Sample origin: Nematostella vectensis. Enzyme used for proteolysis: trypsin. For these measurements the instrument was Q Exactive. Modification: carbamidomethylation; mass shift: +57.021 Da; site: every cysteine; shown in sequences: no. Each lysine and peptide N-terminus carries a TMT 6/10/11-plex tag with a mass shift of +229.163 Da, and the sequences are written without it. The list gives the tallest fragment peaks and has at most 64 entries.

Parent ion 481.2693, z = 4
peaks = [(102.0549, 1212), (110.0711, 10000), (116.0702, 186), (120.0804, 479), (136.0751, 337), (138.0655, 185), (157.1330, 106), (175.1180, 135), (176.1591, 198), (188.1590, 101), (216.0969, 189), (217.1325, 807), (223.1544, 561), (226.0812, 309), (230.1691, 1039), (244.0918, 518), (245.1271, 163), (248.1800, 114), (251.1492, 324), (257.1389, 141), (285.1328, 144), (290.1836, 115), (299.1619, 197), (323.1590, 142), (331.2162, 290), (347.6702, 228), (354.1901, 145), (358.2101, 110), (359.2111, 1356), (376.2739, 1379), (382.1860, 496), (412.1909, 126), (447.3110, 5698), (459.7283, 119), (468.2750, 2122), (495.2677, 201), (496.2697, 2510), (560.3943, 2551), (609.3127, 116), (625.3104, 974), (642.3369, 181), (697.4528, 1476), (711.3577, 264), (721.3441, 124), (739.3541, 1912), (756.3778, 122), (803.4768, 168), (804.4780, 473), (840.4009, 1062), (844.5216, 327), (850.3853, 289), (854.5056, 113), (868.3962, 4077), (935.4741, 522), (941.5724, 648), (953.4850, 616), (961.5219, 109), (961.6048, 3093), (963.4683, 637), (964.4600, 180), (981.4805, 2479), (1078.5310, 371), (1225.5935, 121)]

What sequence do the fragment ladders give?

At charge 4+, a precursor m/z of 481.2693 gives a neutral mass of 1921.048 Da.

Here is the y series, read from the C-terminus and starting from water plus a proton (19.018):
y1 376.2739: +357.2561 = K(+229.16)
y2 447.3110: +71.0371 = A
y3 560.3943: +113.0833 = L/I
y4 697.4528: +137.0585 = H
y5 844.5216: +147.0688 = F
y6 941.5724: +97.0508 = P
Delta (MH+ - last y): 980.48 = a gap that this step does not resolve

Here is the b series, read from the N-terminus and starting from a proton (1.007):
b1 359.2111: +358.2038 = E with the terminal +229.16
b2 496.2697: +137.0586 = H
b3 625.3104: +129.0407 = E
b4 739.3541: +114.0437 = N
b5 868.3962: +129.0421 = E
b6 981.4805: +113.0843 = L/I
b7 1078.5310: +97.0505 = P
b8 1225.5935: +147.0625 = F

With a calculated mass of 1921.046 Da, EHENELPFHIAK is the matched peptide. Telling L from I takes more than these masses.

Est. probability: 99%
Annotated peaks: 102.05 is imm. E, 110.07 is imm. H, 120.08 is imm. F, 216.10 is int(EN-CO), 217.13 is int(PF-CO), 223.15 is int(HI-CO), 226.08 is int(EN-H2O), 230.17 is tag ion, 244.09 is int(EN), 245.13 is int(PF), 251.15 is int(HI), 257.14 is int(FH-CO), 285.13 is int(FH), 331.22 is a1, 358.21 is int(LPF), 359.21 is b1, 376.27 is y1, 382.19 is int(PFH), 447.31 is y2, 468.28 is a2, 495.27 is int(LPFH), 496.27 is b2, 560.39 is y3, 625.31 is b3, 697.45 is y4, 711.36 is a4, 721.34 is b4-H2O, 739.35 is b4, 840.40 is a5, 844.52 is y5, 850.39 is b5-H2O, 868.40 is b5, 941.57 is y6, 953.49 is a6, 961.52 is precursor++, 963.47 is b6-H2O, 964.46 is b6-NH3, 981.48 is b6, 1078.53 is b7, 1225.59 is b8